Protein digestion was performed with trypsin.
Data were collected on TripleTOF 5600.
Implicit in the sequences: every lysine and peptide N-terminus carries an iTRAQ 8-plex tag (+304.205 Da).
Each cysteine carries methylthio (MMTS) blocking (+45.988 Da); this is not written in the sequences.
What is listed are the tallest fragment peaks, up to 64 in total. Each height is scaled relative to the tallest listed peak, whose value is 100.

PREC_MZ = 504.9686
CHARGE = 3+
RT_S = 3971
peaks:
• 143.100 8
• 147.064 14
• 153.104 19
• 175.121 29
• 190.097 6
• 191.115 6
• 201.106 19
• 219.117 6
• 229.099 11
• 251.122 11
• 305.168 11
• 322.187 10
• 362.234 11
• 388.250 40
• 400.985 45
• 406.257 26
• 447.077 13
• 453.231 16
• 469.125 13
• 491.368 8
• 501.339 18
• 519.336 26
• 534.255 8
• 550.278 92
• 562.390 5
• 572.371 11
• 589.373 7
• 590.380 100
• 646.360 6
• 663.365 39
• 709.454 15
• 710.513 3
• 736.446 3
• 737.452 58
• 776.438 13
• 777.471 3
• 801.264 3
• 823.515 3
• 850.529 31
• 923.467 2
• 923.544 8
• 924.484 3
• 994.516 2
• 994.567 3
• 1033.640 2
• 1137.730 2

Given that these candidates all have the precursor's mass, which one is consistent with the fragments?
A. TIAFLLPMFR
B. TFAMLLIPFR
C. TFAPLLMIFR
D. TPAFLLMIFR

TIAFLLPMFR, choice A. The matched b and y ions number 12 for A, 3 for B, 3 for C and 3 for D.

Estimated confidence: high
Fragment annotation: [(175.12, "y1"), (201.11, "int PM-CO"), (229.10, "int PM"), (322.19, "y2"), (406.26, "b1"), (453.23, "y3"), (501.34, "b2-H2O"), (519.34, "b2"), (550.28, "y4"), (562.39, "a3"), (572.37, "b3-H2O"), (590.38, "b3"), (663.37, "y5"), (709.45, "a4"), (737.45, "b4"), (776.44, "y6"), (850.53, "b5"), (994.57, "y8")]